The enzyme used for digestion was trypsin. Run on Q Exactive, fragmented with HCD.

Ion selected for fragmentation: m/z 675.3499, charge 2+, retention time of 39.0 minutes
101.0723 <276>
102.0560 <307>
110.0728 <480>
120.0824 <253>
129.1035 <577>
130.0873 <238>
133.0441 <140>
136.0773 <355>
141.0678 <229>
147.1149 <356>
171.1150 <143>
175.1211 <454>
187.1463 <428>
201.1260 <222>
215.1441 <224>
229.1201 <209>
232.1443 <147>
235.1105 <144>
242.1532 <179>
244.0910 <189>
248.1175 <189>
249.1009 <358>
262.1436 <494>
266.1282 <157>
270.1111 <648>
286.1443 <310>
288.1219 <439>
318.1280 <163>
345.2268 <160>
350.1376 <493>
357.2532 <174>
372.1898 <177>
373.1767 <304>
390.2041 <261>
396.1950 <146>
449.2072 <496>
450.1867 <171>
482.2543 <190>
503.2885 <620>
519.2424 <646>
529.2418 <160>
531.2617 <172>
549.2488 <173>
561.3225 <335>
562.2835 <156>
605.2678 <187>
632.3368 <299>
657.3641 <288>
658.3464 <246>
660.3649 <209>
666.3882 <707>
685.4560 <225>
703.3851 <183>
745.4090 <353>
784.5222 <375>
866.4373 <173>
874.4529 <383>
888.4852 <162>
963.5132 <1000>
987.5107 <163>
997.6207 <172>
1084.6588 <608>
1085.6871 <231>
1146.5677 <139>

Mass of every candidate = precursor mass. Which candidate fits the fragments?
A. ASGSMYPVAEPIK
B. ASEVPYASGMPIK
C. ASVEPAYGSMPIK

Option B. Matched ions (b and y): 2 for A, 8 for B and 6 for C.

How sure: 0.99
Interpreted peaks:
  102.0560 immonium E
  129.1035 y1-H2O
  130.0873 y1-NH3
  136.0773 immonium Y
  141.0678 b2-H2O
  147.1149 y1
  270.1111 b3-H2O
  288.1219 b3
  357.2532 y3
  482.2543 y9 2+
  632.3368 y6
  703.3851 y7
  866.4373 y8
  963.5132 y9